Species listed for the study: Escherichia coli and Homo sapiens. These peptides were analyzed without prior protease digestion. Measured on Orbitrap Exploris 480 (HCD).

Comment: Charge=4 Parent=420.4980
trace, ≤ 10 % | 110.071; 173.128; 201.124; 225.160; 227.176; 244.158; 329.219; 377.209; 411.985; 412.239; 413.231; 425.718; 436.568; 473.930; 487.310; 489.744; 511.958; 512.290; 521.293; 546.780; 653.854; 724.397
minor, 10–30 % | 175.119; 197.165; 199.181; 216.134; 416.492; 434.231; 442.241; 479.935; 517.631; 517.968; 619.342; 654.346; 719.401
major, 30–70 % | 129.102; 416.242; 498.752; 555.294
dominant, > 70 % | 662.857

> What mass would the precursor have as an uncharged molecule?
Multiplying (m/z − 1.00728) by 4 gives a neutral mass of 1677.963 Da.

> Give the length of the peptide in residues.
Residues: 14.

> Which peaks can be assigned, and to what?
175.119 y(1), 487.310 y(4), 244.158 y(4)++, 377.209 y(6)++, 434.231 y(7)++, 498.752 y(8)++, 555.294 y(9)++, 619.342 y(10)++, 413.231 y(10)+++, 662.857 y(11)++, 442.241 y(11)+++, 719.401 y(12)++, 479.935 y(12)+++, 517.631 y(13)+++, 425.718 y(7)-NH3++, 489.744 y(8)-H2O++, 546.780 y(9)-NH3++, 653.854 y(11)-H2O++, 654.346 y(11)-NH3++, 225.160 b(2)-NH3, 416.242 parent-NH3++++, 173.128 int IS-CO, 199.181 int II-CO, 201.124 int IS, 216.134 int SK, 227.176 int II, 329.219 int ISK, 110.071 imm H, 416.492 parent-NH3++++ iso1, 517.968 y(13)+++ iso1

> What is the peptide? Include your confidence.
KIISKIENHEGVRR
Probability: 0.99

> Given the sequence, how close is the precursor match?
theoretical_mz=420.4982; error=-0.6 ppm.

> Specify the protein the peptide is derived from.
Pyruvate kinase PKM (PKM, P14618, Homo sapiens), residues 266 to 279.